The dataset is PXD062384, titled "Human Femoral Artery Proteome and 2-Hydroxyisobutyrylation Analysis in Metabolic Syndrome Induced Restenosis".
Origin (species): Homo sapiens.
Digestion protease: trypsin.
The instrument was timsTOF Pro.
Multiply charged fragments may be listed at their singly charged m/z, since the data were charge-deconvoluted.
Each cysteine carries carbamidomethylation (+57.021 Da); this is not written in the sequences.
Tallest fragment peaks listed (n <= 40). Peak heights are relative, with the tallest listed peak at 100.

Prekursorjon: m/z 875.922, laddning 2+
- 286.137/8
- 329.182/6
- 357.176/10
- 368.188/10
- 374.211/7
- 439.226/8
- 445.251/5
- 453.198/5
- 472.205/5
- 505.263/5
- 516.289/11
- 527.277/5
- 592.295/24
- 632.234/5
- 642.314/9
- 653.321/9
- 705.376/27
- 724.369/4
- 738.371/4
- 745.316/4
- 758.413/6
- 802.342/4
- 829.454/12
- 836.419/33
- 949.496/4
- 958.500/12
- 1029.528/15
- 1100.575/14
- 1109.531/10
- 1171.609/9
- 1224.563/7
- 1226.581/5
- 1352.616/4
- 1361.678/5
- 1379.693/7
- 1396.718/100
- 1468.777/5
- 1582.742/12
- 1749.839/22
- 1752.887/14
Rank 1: AVLDGADCIMLSGETAK
Confidence: high, 99%
Modifications: only the fixed ones; Monoisotopic mass: 1749.8277 Da; Backbone bonds with an ion: 8 of 16; Termini: one end was not made by the enzyme
Assigned peaks: {"286.137": "LDG internal", "357.176": "LDGA internal", "445.251": "IMLS internal", "505.263": "y5", "527.277": "b6", "592.295": "y6", "642.314": "b7", "705.376": "y7", "802.342": "b8", "836.419": "y8", "949.496": "y9", "1109.531": "y10", "1224.563": "y11", "1352.616": "y13"}